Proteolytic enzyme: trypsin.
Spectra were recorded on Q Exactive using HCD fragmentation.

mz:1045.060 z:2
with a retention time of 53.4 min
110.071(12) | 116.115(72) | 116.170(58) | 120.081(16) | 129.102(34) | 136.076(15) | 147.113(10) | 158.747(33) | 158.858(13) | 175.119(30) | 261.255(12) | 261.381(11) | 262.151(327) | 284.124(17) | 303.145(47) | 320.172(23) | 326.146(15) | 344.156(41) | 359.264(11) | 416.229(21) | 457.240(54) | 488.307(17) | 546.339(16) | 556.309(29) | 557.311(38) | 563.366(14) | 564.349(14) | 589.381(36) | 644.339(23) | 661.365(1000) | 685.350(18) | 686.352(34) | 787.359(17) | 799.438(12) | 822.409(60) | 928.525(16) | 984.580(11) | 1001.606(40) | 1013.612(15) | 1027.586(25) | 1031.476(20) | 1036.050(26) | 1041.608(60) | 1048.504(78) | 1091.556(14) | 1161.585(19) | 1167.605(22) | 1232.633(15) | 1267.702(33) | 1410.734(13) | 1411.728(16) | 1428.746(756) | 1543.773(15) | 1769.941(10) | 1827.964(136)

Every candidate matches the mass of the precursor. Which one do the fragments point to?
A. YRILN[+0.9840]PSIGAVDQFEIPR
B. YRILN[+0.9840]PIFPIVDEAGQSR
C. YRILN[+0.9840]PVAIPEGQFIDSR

Answer: C, YRILN[+0.9840]PVAIPEGQFIDSR. The b and y ions that match come to 7 for A, 9 for B and 16 for C.

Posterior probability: 99%
Fragment ions: b(5) 661.365; y(13) 1428.746; y(2) 262.151; b(16) 1827.964; y(9) 1048.504; y(7) 822.409; b(9) 1041.608; b(2)-NH3 303.145; b(11) 1267.702; y(1) 175.119; prec-H2O++ 1036.050; b(2) 320.172; b(5)-NH3 644.339; b(3)-NH3 416.229; y(9)-NH3 1031.476; y(10) 1161.585; internal PEG 284.124; imm. F 120.081; y(13)-NH3 1411.728; b(4) 546.339; b(8) 928.525; a(9) 1013.612; y(14) 1543.773; y(11) 1232.633; imm. Y 136.076; y(13)-H2O 1410.734; y(16) 1769.941